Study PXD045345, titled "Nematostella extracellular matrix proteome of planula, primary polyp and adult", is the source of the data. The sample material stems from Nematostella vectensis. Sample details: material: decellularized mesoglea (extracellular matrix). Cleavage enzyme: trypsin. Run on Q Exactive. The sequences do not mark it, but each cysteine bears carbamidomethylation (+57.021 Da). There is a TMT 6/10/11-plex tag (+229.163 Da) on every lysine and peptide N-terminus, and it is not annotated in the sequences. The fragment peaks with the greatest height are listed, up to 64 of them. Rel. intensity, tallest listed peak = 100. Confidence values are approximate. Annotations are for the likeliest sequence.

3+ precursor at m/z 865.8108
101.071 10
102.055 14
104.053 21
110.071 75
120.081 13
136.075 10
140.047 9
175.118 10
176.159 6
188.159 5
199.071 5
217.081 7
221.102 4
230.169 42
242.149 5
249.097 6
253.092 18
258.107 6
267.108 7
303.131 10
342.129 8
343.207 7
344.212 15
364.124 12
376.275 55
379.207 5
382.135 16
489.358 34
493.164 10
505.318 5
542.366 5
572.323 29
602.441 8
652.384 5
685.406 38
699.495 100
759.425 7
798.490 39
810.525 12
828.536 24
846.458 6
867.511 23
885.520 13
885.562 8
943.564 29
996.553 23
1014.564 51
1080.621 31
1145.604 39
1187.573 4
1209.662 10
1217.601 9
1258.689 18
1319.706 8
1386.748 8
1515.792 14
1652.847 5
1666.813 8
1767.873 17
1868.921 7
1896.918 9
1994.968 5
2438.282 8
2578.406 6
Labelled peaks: 376.275 (y1); 489.358 (y2); 602.441 (y3); 699.495 (y4); 828.536 (y5); 943.564 (y6); 1080.621 (y7); 1209.662 (y8); 344.212 (b1); 572.323 (b3); 685.406 (b4); 798.490 (b5); 885.520 (b6); 1014.564 (b7); 1145.604 (b8); 1258.689 (b9); 1386.748 (b10); 1515.792 (b11); 1652.847 (b12); 1767.873 (b13); 1896.918 (b14); 810.525 (y5-H2O); 1319.706 (y9-H2O); 867.511 (b6-H2O); 996.553 (b7-H2O); 1868.921 (a14); 199.071 (internal SE-H2O); 217.081 (internal SE); 242.149 (internal IQ); 249.097 (internal EH-H2O); 253.092 (internal HD); 258.107 (internal QE); 267.108 (internal EH); 342.129 (internal DEP); 364.124 (internal EHD-H2O); 382.135 (internal EHD); 101.071 (Imm-Q); 102.055 (Imm-E); 104.053 (Imm-M); 110.071 (Imm-H); 230.169 (cleaved tag)
Leading candidate: NVELLSEMIQEHDEPILK (prob. 99%)
Chemical formula: C109[13C]8H193N25[15N]2O36S | Intensity explained: 85% | Neutral mass: 2594.411 Da | Residues the ladder does not order: V2-E3